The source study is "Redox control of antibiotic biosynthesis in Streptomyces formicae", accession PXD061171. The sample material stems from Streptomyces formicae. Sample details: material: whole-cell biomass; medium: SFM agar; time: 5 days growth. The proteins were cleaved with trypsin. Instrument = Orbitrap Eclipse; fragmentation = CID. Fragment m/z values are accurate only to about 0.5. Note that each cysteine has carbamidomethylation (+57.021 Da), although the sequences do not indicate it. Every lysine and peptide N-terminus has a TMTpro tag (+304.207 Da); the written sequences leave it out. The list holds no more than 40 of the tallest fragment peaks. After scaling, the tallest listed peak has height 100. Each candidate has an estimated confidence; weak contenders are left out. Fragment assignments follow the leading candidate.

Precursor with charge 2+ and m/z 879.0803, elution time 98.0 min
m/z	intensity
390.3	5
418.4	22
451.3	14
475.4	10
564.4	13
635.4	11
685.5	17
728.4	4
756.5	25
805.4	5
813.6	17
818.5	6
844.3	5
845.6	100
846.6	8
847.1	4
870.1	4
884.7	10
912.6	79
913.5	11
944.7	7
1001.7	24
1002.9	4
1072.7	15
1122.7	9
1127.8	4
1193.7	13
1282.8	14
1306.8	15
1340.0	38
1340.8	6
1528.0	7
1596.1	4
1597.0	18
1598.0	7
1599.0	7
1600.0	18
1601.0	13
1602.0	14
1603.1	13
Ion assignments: 451.3 [y(1)+], 564.4 [y(2)+], 635.4 [y(3)+], 845.6 [y(5)+], 944.7 [y(6)+], 1001.7 [y(7)+], 1072.7 [y(8)+], 1282.8 [y(10)+], 1340.0 [y(11)+], 418.4 [b(1)+], 475.4 [b(2)+], 685.5 [b(4)+], 756.5 [b(5)+], 813.6 [b(6)+], 912.6 [b(7)+], 1122.7 [b(9)+], 1193.7 [b(10)+], 1306.8 [b(11)+], 390.3 [a(1)+], 728.4 [a(5)+], 884.7 [a(7)+], 870.1 [p-H2O++], 846.6 [y(5)+ 13C], 913.5 [b(7)+ 13C], 1002.9 [y(7)+ 13C], 1340.8 [y(11)+ 13C]
Best hit: LGPLAGVPLALK (confidence 99%)
Elemental formula: C71[13C]14H147N15[15N]4O19
Error: -0.6 ppm
Share of listed intensity explained: 80%
Backbone bonds with an ion: 9 of 11
From protein: Glutamyl-tRNA(Gln) amidotransferase subunit A (gatA, A0ABY3WLT0)
Residues whose order the peaks leave open: P3-L4, P8-L9